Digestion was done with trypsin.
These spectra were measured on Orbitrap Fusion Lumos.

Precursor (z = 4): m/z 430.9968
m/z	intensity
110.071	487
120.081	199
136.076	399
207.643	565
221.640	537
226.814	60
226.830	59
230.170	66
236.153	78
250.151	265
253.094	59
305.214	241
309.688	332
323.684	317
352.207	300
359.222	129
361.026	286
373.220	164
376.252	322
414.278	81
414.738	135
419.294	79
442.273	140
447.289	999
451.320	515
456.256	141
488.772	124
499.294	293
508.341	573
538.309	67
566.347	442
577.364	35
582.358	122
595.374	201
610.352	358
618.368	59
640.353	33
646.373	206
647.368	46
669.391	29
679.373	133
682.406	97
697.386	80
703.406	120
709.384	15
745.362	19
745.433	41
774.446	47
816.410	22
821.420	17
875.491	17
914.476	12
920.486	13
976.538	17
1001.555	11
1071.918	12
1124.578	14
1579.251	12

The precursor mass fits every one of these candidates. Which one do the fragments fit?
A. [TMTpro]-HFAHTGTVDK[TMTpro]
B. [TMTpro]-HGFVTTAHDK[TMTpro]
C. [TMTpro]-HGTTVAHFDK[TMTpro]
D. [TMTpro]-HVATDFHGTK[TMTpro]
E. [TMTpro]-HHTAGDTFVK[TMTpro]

Result: B, [TMTpro]-HGFVTTAHDK[TMTpro].

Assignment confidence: almost certain, 99%
Marked peaks:
110.071 → immonium H
120.081 → immonium F
221.640 → b1++
250.151 → b2++
253.094 → int HD
305.214 → tag ion
323.684 → b3++
352.207 → y3++
373.220 → b4++
414.278 → a1+
414.738 → b5-H2O++
442.273 → b1+
451.320 → y1+
488.772 → y6++
499.294 → b2+
538.309 → y7++
566.347 → y2+
618.368 → a3+
640.353 → y9++
703.406 → y3+
745.433 → b4+
774.446 → y4+
875.491 → y5+
976.538 → y6+